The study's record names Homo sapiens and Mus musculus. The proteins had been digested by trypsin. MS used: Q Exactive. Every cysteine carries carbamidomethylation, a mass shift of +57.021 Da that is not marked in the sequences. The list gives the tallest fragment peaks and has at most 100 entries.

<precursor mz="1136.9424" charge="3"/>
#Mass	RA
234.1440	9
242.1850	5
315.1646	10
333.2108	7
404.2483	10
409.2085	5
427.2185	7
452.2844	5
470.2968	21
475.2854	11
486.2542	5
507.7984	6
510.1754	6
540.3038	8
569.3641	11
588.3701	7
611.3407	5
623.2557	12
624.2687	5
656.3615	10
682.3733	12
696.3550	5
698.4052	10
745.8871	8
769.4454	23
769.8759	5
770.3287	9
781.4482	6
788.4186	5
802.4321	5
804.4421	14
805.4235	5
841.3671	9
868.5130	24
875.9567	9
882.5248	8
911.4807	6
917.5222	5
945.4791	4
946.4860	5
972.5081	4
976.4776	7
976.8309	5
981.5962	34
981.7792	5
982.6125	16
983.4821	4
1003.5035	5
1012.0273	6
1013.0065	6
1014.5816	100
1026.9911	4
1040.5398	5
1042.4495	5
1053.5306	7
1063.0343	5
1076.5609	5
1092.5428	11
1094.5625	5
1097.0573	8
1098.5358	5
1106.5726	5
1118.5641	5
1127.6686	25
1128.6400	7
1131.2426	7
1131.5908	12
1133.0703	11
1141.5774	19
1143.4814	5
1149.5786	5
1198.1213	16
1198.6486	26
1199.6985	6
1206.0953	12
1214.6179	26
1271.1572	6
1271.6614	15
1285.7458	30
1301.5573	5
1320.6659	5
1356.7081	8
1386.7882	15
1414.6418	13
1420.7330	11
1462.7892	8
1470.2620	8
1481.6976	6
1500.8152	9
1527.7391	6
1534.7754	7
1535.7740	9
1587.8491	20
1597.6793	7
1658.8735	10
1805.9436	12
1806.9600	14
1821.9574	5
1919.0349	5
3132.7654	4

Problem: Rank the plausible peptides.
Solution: VLKEVEAVIPDHCIFASNTSALPISEIAAVSK [99%]

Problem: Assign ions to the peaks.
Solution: 1014.5816 -> y10 | 981.5962 -> b9 | 1285.7458 -> y13 | 1214.6179 -> y23^2 | 1127.6686 -> y11 | 868.5130 -> b8 | 769.4454 -> b7 | 470.2968 -> b4 | 1587.8491 -> y16 | 1141.5774 -> b21^2 | 1198.1213 -> b22^2 | 1386.7882 -> y14 | 1271.6614 -> y24^2 13C | 1806.9600 -> y18 13C | 804.4421 -> y8 | 1206.0953 -> y23-NH3^2 | 623.2557 -> int(PDHCI) | 1805.9436 -> y18 | 1420.7330 -> y27^2 | 475.2854 -> y5 | 569.3641 -> b5 | 1133.0703 -> b21-NH3^2 | 404.2483 -> y4 | 1658.8735 -> y17 | 698.4052 -> b6 | 875.9567 -> b15^2 | 234.1440 -> y2 | 1500.8152 -> y15 | 770.3287 -> int(PDHCIF) | 540.3038 -> int(PISEI) | 1470.2620 -> y28^2 | 745.8871 -> b13^2 | 1097.0573 -> b20-H2O^2 | 333.2108 -> y3 | 1053.5306 -> b19-H2O^2 | 427.2185 -> int(PISE) | 1534.7754 -> y29^2 | 588.3701 -> y6 | 1271.1572 -> y24^2 | 1012.0273 -> b18^2 | 911.4807 -> b16^2 | 510.1754 -> int(PDHC) | 507.7984 -> y10^2 | 1919.0349 -> y19 | 1320.6659 -> y25^2 | 917.5222 -> y9 | 802.4321 -> b14^2 | 242.1850 -> int(LK) | 1003.5035 -> b18-NH3^2 | 611.3407 -> int(PISEIA) | 946.4860 -> b17-NH3^2 | 1821.9574 -> b16 | 452.2844 -> b4-H2O | 486.2542 -> int(KEVE)

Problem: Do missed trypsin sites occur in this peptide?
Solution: 1, C-terminal to K3.

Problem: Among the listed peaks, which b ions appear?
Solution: b4, b5, b6, b7, b8, b9, b13, b14, b15, b16, b18, b21 and b22.

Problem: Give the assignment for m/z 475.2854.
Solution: The peak at m/z 475.2854 is assigned to y5, which represents the last 5 residues (AAVSK), charge 1+.

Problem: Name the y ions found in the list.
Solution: y2, y3, y4, y5, y6, y8, y9, y10, y11, y13, y14, y15, y16, y17, y18, y19, y23, y24, y25, y27, y28 and y29.